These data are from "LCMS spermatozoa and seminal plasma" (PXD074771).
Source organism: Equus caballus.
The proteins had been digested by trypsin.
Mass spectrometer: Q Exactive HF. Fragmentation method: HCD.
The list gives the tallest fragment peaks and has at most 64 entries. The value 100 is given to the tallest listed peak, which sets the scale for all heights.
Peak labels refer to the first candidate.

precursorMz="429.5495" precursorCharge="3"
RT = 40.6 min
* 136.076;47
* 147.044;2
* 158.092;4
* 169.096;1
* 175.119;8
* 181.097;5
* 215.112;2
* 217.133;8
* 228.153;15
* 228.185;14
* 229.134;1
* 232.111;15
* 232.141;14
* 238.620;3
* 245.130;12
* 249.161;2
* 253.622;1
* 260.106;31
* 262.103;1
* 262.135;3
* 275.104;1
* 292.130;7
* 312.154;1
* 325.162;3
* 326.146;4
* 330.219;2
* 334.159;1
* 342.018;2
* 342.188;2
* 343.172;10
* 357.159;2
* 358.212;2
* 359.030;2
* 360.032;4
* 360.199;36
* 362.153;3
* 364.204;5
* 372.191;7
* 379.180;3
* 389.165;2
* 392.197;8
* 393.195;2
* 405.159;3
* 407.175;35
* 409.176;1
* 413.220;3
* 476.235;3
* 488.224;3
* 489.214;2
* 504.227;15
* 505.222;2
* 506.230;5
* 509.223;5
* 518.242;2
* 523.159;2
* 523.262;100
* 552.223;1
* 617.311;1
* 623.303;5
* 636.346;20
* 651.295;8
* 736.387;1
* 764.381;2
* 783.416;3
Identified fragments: 175.119 is y1 +R, 232.141 is y2 +G, 360.199 is y3 +Q, 523.262 is y4 +Y, 262.135 is y4 2+, 636.346 is y5 +I, 783.416 is y6 +F, 260.106 is b2 +C(cam)V, 407.175 is b3 +F, 504.227 is b4 +P, 651.295 is b5 +F, 764.381 is b6 +I, 158.092 is y1-NH3, 215.112 is y2-NH3, 342.188 is y3-H2O, 343.172 is y3-NH3, 506.230 is y4-NH3, 253.622 is y4-NH3 2+, 389.165 is b3-H2O, 232.111 is a2, 379.180 is a3, 476.235 is a4, 623.303 is a5, 736.387 is a6, 217.133 is int. FP-CO, 245.130 is int. FP, 292.130 is int. YQ, 358.212 is int. PFI, 392.197 is int. FPF, 136.076 is Y immonium
Possible peptides:
* C(cam)VFPFIYQGR | 99%
Modifications: carbamidomethylation on C1
Chemical formula: C61H87N15O14S
Bonds covered: 8 of 9
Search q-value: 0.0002
Protein's organism: Equus caballus
Residues whose order the peaks leave open: C1-V2